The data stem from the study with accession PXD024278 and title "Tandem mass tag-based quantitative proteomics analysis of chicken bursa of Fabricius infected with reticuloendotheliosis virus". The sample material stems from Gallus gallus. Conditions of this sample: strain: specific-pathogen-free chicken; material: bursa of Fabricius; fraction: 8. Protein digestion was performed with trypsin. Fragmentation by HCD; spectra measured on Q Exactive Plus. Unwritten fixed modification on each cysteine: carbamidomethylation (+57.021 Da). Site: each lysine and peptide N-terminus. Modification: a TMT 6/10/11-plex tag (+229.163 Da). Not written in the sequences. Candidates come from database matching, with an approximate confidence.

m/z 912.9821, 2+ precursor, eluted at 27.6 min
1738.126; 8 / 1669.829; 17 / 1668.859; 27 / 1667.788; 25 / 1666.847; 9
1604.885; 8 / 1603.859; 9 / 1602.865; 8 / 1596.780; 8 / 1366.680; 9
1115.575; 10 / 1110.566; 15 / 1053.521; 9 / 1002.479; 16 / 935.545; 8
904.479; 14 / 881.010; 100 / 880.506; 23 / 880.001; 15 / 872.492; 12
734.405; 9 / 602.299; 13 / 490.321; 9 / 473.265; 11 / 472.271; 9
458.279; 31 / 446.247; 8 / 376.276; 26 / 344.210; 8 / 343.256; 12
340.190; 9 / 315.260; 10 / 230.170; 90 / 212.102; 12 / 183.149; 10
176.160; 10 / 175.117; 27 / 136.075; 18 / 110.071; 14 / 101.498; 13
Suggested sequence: GGEELGTEIASTLYR
Confidence: secure, 99%
Lower-ranked matches: -
Elemental formula: C76[13C]4H130N19[15N]O28
Calculated monoisotopic mass: 1823.9468 Da
Precursor error: +1.6 ppm
Backbone bonds with an ion: 7 of 14
Organism: Gallus gallus
Measured neutral mass: 1823.950 Da
Order not fixed by the main ion series: G1-G2, G6-E8, A10-Y14
Peak identities:
  175.117 y1
  1110.566 y10
  344.210 b2
  473.265 b3
  602.299 b4
  1002.479 b8
  1115.575 b9
  904.479 precursor-NH3²⁺
  136.075 Y immonium
  230.170 tag ion